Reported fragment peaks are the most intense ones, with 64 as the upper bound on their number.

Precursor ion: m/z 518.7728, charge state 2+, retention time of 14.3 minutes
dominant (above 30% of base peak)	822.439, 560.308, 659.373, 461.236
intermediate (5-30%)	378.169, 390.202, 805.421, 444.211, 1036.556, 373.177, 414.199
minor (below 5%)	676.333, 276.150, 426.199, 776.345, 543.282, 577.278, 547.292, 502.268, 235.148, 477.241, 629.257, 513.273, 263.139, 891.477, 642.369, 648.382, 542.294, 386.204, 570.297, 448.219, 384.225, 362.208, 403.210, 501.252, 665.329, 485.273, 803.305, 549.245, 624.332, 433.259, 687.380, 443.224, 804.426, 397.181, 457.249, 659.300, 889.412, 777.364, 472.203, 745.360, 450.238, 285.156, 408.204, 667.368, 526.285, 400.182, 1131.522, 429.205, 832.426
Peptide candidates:
  DVYVVANEK: secure, 99%
PTMs: none | Elemental formula: C46H73N11O16 | Monoisotopic mass: 1035.5237 Da | Intensity explained: 83% | Bonds covered: 6 of 8 | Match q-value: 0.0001
Interpreted peaks: 263.139 internal-VY, 276.150 y2, 285.156 internal-VAN, 362.208 internal-VYV, 373.177 y3-NH3, 378.169 b3, 384.225 internal-VVAN, 390.202 y3, 403.210 y7-NH3++, 414.199 internal-VANE, 443.224 y4-H2O, 444.211 y4-NH3, 461.236 y4, 477.241 b4, 542.294 y5-H2O, 543.282 y5-NH3, 560.308 y5, 659.373 y6, 804.426 y7-H2O, 805.421 y7-NH3, 822.439 y7

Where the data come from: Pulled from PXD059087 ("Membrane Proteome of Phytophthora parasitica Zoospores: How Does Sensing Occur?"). Organism of origin: Phytophthora nicotianae. Enzymatic digestion was performed using trypsin. The data come from timsTOF Pro.